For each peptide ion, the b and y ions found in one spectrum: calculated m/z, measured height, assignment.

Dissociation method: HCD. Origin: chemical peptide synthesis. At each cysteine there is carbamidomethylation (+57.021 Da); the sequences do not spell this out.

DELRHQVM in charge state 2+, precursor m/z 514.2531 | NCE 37
150.06 0.25 (y1)
245.08 0.19 (b2)
249.13 0.09 (y2)
326.16 0.17 (b5^2)
390.19 0.69 (b6^2)
439.73 0.05 (b7^2)
514.26 0.59 (b4)
651.32 1.00 (b5)
670.35 0.10 (y5)
779.38 0.39 (b6)
783.43 0.14 (y6)
878.45 0.03 (b7)

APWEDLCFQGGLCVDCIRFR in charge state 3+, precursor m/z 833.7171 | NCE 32
169.10 0.35 (b2)
175.12 0.19 (y1)
355.18 0.17 (b3)
376.21 0.23 (y5^2)
484.22 0.07 (b4)
599.25 0.09 (b5)
676.83 0.33 (y11^2)
740.86 0.20 (y12^2)
751.40 0.28 (y5)
814.40 0.39 (y13^2)
894.41 0.54 (y14^2)
950.95 0.67 (y15^2)
1008.47 1.00 (y16^2)
1072.99 0.95 (y17^2)
1166.03 0.93 (y18^2)
1214.55 0.08 (y19^2)

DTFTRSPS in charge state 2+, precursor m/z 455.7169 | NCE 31
203.10 0.14 (y2)
217.08 0.21 (b2)
290.13 0.04 (y3)
347.68 0.09 (y6^2)
364.15 0.01 (b3)
398.20 0.01 (y7^2)
446.24 0.17 (y4)
465.20 0.01 (b4)
547.28 0.79 (y5)
621.30 0.05 (b5)
694.35 1.00 (y6)
708.33 0.07 (b6)
795.40 0.01 (y7)
805.38 0.02 (b7)

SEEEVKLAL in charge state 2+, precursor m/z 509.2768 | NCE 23
132.10 0.42 (y1)
203.14 0.16 (y2)
217.08 0.89 (b2)
316.22 0.03 (y3)
346.12 0.18 (b3)
401.24 0.09 (y7^2)
408.21 0.02 (b7^2)
444.32 0.25 (y4)
465.76 0.04 (y8^2)
475.17 0.15 (b4)
543.39 0.25 (y5)
574.24 0.12 (b5)
672.43 0.31 (y6)
801.47 1.00 (y7)
815.41 0.22 (b7)
886.45 0.55 (b8)

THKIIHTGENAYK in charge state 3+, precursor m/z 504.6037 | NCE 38
147.11 0.75 (y1)
239.11 1.00 (b2)
310.18 0.19 (y2)
367.21 0.12 (b3)
460.22 0.18 (y8^2)
495.26 0.12 (y4)
516.76 0.10 (y9^2)
566.30 0.21 (b10^2)
637.35 0.10 (y11^2)
681.32 0.22 (y6)
782.37 0.26 (y7)

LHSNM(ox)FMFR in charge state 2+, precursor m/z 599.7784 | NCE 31
175.12 0.09 (y1)
251.15 1.00 (b2)
322.19 0.04 (y2)
338.18 0.11 (b3)
452.23 0.02 (b4)
453.23 0.04 (y3)
543.24 0.70 (y8^2)
599.26 0.06 (b5)
600.30 0.34 (y4)
746.33 0.01 (b6)
747.33 0.04 (y5)
861.37 0.13 (y6)
877.37 0.02 (b7)
948.41 0.82 (y7)
1085.47 0.02 (y8)

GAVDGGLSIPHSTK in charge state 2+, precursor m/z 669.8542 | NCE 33
129.07 0.08 (b2)
147.11 0.08 (y1)
228.13 0.11 (b3)
248.16 0.05 (y2)
335.19 0.19 (y3)
343.16 0.09 (b4)
400.18 0.02 (b5)
457.20 0.02 (b6)
472.25 0.08 (y4)
498.78 0.02 (y10^2)
556.29 0.04 (y11^2)
569.30 1.00 (y5)
605.82 0.03 (y12^2)
657.32 0.02 (b8)
682.39 0.08 (y6)
769.42 0.23 (y7)
770.40 0.07 (b9)
867.46 0.01 (b10)
882.50 0.05 (y8)
939.53 0.08 (y9)
996.55 0.18 (y10)
1004.52 0.02 (b11)
1091.55 0.01 (b12)
1111.57 0.19 (y11)
1210.64 0.01 (y12)

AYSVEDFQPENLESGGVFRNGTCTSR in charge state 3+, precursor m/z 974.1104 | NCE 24
175.12 0.01 (y1)
235.11 0.11 (b2)
322.14 0.14 (b3)
421.21 0.04 (b4)
549.76 0.01 (y9^2)
550.25 0.07 (b5)
656.31 0.01 (y12^2)
665.28 0.07 (b6)
681.30 0.01 (y6)
699.83 0.04 (y13^2)
764.35 0.02 (y14^2)
795.34 0.03 (y7)
812.35 0.06 (b7)
820.89 0.02 (y15^2)
877.92 0.03 (y16^2)
940.40 0.08 (b8)
942.44 0.04 (y17^2)
951.44 0.02 (y8)
990.96 1.00 (y18^2)
1054.99 0.23 (y19^2)
1120.52 0.01 (b20^2)
1128.53 0.14 (y20^2)
1166.50 0.01 (b10)
1186.04 0.16 (y21^2)
1250.56 0.17 (y22^2)
1300.10 0.04 (y23^2)
1343.61 0.06 (y24^2)

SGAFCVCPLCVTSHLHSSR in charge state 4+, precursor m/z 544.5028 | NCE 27
145.06 0.05 (b2)
175.12 0.02 (y1)
216.10 0.07 (b3)
363.17 0.02 (b4)
395.19 0.07 (y10^3)
412.21 0.02 (y7^2)
462.74 0.12 (y8^2)
465.24 0.21 (y12^3)
486.24 0.07 (y4)
512.27 0.24 (y9^2)
518.58 0.17 (y13^3)
523.20 0.11 (b5)
592.29 0.72 (y10^2)
599.33 0.03 (y5)
604.95 0.12 (y15^3)
622.27 0.14 (b6)
648.83 0.16 (y11^2)
653.97 0.02 (y16^3)
697.35 1.00 (y12^2)
736.38 0.02 (y6)
777.37 0.28 (y13^2)
782.30 0.13 (b7)
823.42 0.02 (y7)
826.90 0.09 (y14^2)
879.35 0.02 (b8)
924.46 0.06 (y8)
1183.56 0.02 (y10)

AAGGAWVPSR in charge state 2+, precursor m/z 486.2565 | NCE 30
143.08 0.35 (b2)
175.12 0.13 (y1)
200.10 0.07 (b3)
257.12 0.28 (b4)
262.15 0.02 (y2)
322.68 0.06 (y5^2)
328.16 0.14 (b5)
358.20 0.01 (y6^2)
359.20 1.00 (y3)
450.74 0.01 (y9^2)
458.27 0.63 (y4)
514.24 0.09 (b6)
613.31 0.04 (b7)
644.35 1.00 (y5)
715.39 0.24 (y6)
772.41 0.21 (y7)
829.43 0.90 (y8)
900.47 0.05 (y9)